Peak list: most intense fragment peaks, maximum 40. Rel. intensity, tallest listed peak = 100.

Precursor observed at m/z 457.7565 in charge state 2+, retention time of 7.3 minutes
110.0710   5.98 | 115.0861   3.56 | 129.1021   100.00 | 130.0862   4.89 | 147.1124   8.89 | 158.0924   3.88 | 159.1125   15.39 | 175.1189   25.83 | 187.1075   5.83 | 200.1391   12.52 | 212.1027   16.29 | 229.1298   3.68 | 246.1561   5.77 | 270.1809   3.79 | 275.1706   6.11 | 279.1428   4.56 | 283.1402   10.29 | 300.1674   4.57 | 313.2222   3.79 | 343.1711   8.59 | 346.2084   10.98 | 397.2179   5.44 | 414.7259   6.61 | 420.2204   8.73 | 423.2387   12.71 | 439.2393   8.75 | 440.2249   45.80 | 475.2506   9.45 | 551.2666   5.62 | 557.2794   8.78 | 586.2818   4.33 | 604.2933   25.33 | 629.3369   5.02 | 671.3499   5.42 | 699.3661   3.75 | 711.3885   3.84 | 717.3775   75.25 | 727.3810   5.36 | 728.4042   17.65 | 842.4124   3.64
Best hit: SVVDRNPK (confidence 90%)
PTMs: none | Precursor mass error: +0.3 ppm | Matched intensity: 31% | Bonds covered: 4 of 7 | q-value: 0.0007 | Protein match: Serine/threonine protein kinase (Amuc_1994, B2UP34) | Taxon: Akkermansia muciniphila | Observed mass: 913.498 Da
Annotation: y1-18 129.10 | y1-17 130.09 | y1 147.11 | a2 159.11 | b2 187.11 | y5 629.34 | b6 671.35 | y6 728.40

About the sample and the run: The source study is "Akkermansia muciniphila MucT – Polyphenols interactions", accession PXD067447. Derived from Akkermansia muciniphila ATCC BAA-835. The sample: strain: MucT (ATCC BAA-835); material: cells; medium: basal medium; treatment: vehicle control; time: 21 h. Digest: trypsin. MS/MS on Orbitrap Exploris 480, fragmentation by HCD.